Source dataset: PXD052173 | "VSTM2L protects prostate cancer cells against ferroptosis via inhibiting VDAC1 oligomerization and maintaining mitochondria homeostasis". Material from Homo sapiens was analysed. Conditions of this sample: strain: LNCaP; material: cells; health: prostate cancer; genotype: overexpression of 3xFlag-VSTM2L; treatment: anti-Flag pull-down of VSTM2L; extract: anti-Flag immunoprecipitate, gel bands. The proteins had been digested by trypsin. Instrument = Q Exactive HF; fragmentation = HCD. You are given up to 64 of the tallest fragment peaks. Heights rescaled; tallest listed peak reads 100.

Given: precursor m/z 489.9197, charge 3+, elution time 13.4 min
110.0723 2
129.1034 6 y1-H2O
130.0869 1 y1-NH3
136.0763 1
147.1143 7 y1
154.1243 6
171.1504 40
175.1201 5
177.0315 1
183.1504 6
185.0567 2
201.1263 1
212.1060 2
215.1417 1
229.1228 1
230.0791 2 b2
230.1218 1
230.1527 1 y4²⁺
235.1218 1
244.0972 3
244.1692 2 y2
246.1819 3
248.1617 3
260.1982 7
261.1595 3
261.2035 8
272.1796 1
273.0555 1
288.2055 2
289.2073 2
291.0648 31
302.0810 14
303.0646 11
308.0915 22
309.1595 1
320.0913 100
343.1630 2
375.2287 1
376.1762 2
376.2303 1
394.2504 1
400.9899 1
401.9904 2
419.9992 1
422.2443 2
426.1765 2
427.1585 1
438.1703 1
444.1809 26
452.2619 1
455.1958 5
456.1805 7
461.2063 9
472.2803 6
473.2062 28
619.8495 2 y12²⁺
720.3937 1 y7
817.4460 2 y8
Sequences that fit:
#1 DNPPNIPSSSSKPK: probable, 90%
Modified residues: none; Formula: C62H102N18O23; Monoisotopic mass: 1466.7365 Da; Backbone bonds with an ion: 6 of 13; Organism: Homo sapiens